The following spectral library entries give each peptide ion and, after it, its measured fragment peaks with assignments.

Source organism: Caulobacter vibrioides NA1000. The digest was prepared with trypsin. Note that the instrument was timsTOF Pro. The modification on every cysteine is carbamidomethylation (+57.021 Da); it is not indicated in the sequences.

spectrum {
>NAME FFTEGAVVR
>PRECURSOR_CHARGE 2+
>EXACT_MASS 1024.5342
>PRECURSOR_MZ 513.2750
- 731.40 | 100 [y(7)+];
- 630.36 | 35 [y(6)+];
- 501.32 | 29 [y(5)+];
- 878.47 | 19 [y(8)+];
- 267.15 | 13 [a(2)+];
- 430.73 | 10 [y(8)-H2O++];
- 1007.53 | 10;
- 295.14 | 8 [b(2)+];
- 741.38 | 7;
- 860.47 | 7 [y(8)-H2O+];
- 612.34 | 6 [y(6)-H2O+];
- 713.39 | 5 [y(7)-H2O+];
- 1023.52 | 4;
- 373.26 | 4 [y(3)+];
- 444.29 | 3 [y(4)+];
- 506.22 | 3;
- 690.34 | 3;
- 445.24 | 3;
- 396.19 | 3 [b(3)+];
- 502.30 | 2;
- 696.37 | 2;
- 688.38 | 2;
- 652.34 | 2;
- 360.16 | 2;
- 422.72 | 2;
- 268.16 | 2;
- 487.95 | 2;
- 495.27 | 1;
- 306.20 | 1;
- 682.30 | 1;
- 203.11 | 1;
- 371.71 | 1;
- 306.16 | 1;
- 444.73 | 1;
- 249.10 | 1;
- 639.26 | 1;
- 504.74 | 1;
- 277.12 | 1;
- 713.38 | 1;
- 421.74 | 1
}
ID confidence: 99%

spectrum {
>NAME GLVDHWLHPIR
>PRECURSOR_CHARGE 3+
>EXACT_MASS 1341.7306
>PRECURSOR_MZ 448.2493
- 522.31 | 100 [y(4)+];
- 385.25 | 96 [y(3)+];
- 586.81 | 65 [y(9)++];
- 821.48 | 64 [y(6)+];
- 395.20 | 55;
- 332.69 | 51;
- 522.26 | 49 [b(5)+];
- 389.72 | 47;
- 352.16 | 42 [internal VDH];
- 807.34 | 42;
- 479.77 | 40 [y(7)++];
- 366.21 | 40;
- 636.39 | 40;
- 376.15 | 39;
- 639.35 | 39;
- 523.29 | 38;
- 821.43 | 38 [b(7)+];
- 831.35 | 38;
- 695.34 | 37;
- 318.20 | 37 [y(5)++];
- 797.34 | 37;
- 468.28 | 36;
- 568.82 | 35;
- 253.09 | 35;
- 581.28 | 35;
- 617.32 | 34;
- 635.39 | 34 [y(5)+];
- 400.21 | 33;
- 424.33 | 31;
- 512.22 | 31;
- 522.33 | 31;
- 538.28 | 30;
- 688.40 | 30;
- 325.15 | 29;
- 537.23 | 29;
- 374.20 | 28;
- 438.28 | 28;
- 536.32 | 28;
- 440.17 | 27;
- 505.27 | 26
}
ID confidence: 99%

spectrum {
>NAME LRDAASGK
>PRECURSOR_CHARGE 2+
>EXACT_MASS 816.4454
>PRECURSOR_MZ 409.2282
- 572.27 | 100;
- 527.29 | 52 [b(5)+];
- 614.32 | 49 [b(6)+];
- 644.35 | 34;
- 586.33 | 33 [a(6)+];
- 819.40 | 31;
- 671.35 | 29 [b(7)+];
- 688.35 | 21;
- 499.30 | 19 [a(5)+];
- 643.36 | 17;
- 323.16 | 16;
- 456.25 | 16 [b(4)+];
- 516.24 | 15;
- 663.31 | 14;
- 499.28 | 11;
- 271.87 | 10;
- 414.20 | 10;
- 386.22 | 10;
- 319.17 | 9;
- 349.79 | 9;
- 323.17 | 9;
- 518.27 | 9;
- 375.91 | 8;
- 350.18 | 8;
- 670.32 | 8;
- 400.67 | 8;
- 598.29 | 8;
- 332.75 | 7;
- 274.82 | 7;
- 418.16 | 7;
- 344.79 | 7;
- 369.68 | 7;
- 465.24 | 7;
- 556.33 | 7;
- 597.32 | 7;
- 760.34 | 7;
- 387.21 | 6;
- 443.22 | 6;
- 572.29 | 6;
- 635.32 | 6
}
ID confidence: 95%

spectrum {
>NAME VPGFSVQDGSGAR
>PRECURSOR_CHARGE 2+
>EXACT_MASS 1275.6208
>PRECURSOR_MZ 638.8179
- 1276.63 | 100 [parent+];
- 1177.56 | 70 [y(12)+];
- 1277.54 | 20;
- 1185.52 | 11;
- 876.42 | 11 [y(9)+];
- 690.32 | 7 [y(7)+];
- 562.26 | 6 [y(6)+];
- 1258.61 | 6;
- 593.26 | 5;
- 1080.50 | 4 [y(11)+];
- 1258.53 | 4;
- 790.38 | 3;
- 447.23 | 3 [y(5)+];
- 974.33 | 3;
- 864.43 | 3;
- 389.18 | 3;
- 702.37 | 2;
- 584.75 | 2;
- 488.25 | 2 [b(5)+];
- 629.77 | 2;
- 402.22 | 2;
- 470.24 | 2 [b(5)-H2O+];
- 1239.62 | 2;
- 1081.49 | 2;
- 581.77 | 2;
- 302.15 | 2 [internal PGF];
- 789.37 | 1;
- 576.24 | 1;
- 546.72 | 1;
- 701.37 | 1;
- 1149.46 | 1;
- 1080.54 | 1;
- 374.22 | 1;
- 580.77 | 1 [y(12)-NH3++];
- 831.40 | 1;
- 605.76 | 1;
- 1023.48 | 1 [y(10)+];
- 292.13 | 1;
- 789.39 | 1 [y(8)+];
- 960.42 | 1
}
ID confidence: 99%

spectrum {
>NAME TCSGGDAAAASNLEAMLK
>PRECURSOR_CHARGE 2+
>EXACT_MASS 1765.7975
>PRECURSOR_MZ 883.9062
- 1766.80 | 100 [parent+];
- 1748.79 | 9;
- 905.47 | 9 [y(8)+];
- 791.30 | 8 [b(9)+];
- 976.52 | 7;
- 1118.59 | 6 [y(11)+];
- 649.23 | 6 [b(7)+];
- 702.25 | 6 [b(8)-H2O+];
- 1048.55 | 6 [y(10)+ 13C];
- 1047.55 | 4 [y(10)+];
- 720.26 | 4 [b(8)+];
- 631.21 | 4 [b(7)-H2O+];
- 862.34 | 4 [b(10)+];
- 976.51 | 4 [y(9)+];
- 462.27 | 4 [y(4)+];
- 773.30 | 3 [b(9)-H2O+];
- 391.24 | 3 [y(3)+];
- 578.19 | 3 [b(6)+];
- 560.18 | 3 [b(6)-H2O+];
- 1730.79 | 3;
- 976.48 | 2;
- 577.25 | 2;
- 819.44 | 2;
- 1304.65 | 2 [y(13)+];
- 258.11 | 2 [internal DAA];
- 464.28 | 2;
- 886.36 | 1;
- 349.11 | 1 [b(3)+];
- 591.31 | 1 [y(5)+];
- 333.13 | 1;
- 864.34 | 1;
- 477.14 | 1;
- 584.17 | 1;
- 626.15 | 1;
- 611.25 | 1;
- 1049.59 | 1;
- 540.74 | 1;
- 706.41 | 1;
- 914.96 | 1;
- 227.05 | 1
}
ID confidence: 99%